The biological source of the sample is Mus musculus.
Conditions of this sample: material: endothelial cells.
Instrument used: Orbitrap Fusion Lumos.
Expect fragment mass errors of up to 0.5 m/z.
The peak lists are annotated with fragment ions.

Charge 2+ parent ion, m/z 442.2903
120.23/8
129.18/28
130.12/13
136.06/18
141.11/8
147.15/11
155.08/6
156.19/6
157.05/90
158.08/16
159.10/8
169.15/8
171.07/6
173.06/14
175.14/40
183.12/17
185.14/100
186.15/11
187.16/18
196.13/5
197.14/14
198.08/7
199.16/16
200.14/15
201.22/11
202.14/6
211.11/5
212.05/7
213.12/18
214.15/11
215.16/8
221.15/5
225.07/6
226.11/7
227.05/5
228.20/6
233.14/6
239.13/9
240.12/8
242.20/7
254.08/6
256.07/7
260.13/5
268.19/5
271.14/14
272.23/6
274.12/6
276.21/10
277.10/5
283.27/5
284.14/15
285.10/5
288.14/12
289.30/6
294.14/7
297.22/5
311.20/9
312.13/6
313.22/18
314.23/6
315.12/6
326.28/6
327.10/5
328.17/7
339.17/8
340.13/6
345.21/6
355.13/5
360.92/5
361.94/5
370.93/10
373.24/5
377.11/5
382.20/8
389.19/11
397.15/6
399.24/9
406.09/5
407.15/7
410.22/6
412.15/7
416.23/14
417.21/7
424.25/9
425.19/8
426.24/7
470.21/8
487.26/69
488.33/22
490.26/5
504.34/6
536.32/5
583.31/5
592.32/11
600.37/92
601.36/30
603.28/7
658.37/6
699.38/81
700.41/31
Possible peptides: no peptide assigned
Observed mass: 882.566 Da